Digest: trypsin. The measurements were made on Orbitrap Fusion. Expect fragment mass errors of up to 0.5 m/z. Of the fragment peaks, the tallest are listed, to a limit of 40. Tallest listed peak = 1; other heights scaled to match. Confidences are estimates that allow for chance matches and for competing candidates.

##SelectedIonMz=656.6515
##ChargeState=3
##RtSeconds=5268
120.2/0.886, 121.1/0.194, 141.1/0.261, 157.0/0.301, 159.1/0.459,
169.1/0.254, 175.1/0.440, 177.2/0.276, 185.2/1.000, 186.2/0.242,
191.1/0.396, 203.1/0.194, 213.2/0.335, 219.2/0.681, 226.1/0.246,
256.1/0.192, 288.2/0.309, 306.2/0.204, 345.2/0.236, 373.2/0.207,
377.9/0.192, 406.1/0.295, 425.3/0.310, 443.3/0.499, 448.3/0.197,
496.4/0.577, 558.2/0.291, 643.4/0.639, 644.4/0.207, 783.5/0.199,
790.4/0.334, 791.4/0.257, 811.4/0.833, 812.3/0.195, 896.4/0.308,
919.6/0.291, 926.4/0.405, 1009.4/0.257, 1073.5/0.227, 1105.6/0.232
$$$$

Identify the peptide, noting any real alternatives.
FASPAGFANGEEFFAHLR
P(correct): 0.99

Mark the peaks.
120.2: imm F | 175.1: y1 | 191.1: a2 | 213.2: y3++ | 219.2: b2 | 288.2: y2 | 306.2: b3 | 425.3: y3 | 496.4: y4 | 643.4: y5 | 644.4: y5 isotope | 783.5: y14++ | 790.4: y6 | 919.6: y7 | 1105.6: y9

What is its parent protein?
Polysaccharide deacetylase family protein (MSMEG_5728, A0R473), residues 215 to 232.

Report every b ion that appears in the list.
b2 and b3.

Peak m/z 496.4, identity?
The ion y4 accounts for m/z 496.4: the last 4 residues (AHLR), charge 1+.